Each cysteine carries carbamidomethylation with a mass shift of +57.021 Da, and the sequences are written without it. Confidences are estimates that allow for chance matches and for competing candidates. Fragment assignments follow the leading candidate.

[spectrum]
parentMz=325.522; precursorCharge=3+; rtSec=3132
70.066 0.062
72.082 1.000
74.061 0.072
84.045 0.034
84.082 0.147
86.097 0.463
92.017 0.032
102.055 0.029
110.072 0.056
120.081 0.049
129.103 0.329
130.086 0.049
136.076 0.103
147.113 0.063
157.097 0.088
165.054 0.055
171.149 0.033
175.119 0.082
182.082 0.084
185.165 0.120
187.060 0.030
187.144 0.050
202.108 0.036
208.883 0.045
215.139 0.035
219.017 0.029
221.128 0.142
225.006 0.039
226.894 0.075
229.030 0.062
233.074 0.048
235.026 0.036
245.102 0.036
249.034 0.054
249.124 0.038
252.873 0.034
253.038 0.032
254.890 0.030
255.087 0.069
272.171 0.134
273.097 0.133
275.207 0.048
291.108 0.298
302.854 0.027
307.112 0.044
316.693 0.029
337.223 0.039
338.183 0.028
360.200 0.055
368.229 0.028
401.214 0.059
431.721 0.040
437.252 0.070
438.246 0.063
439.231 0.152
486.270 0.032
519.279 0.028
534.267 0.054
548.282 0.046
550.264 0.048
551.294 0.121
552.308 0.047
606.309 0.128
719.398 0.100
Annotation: 72.082 (imm(V)), 74.061 (y(1)++), 84.045 (imm(E-H2O)), 84.082 (imm(K-NH3)), 86.097 (imm(L/I)), 102.055 (imm(E)), 129.103 (a(2)+), 130.086 (y(1)-NH3+), 147.113 (y(1)+), 157.097 (b(2)+), 275.207 (y(2)+), 360.200 (y(6)++), 438.246 (y(8)++), 519.279 (y(4)+), 606.309 (y(5)+), 719.398 (y(6)+)
Peptide candidates: {"VGVLSEDKK": "high"}
PTMs: none | Monoisotopic mass: 973.5444 Da | Backbone bonds with an ion: 7 of 8 | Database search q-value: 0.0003 | Measured neutral mass: 973.544 Da | Residues whose order the peaks leave open: E6-D7

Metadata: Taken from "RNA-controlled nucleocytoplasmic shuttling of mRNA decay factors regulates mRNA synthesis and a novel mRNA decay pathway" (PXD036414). The sample was taken from Saccharomyces cerevisiae. Sample details: treatment: anti-FLAG pull-down (bait Xrn1-FLAG); extract: SDS-PAGE in-gel tryptic digest. The proteins were cleaved with trypsin. MS instrument: Q Exactive | fragmentation: HCD.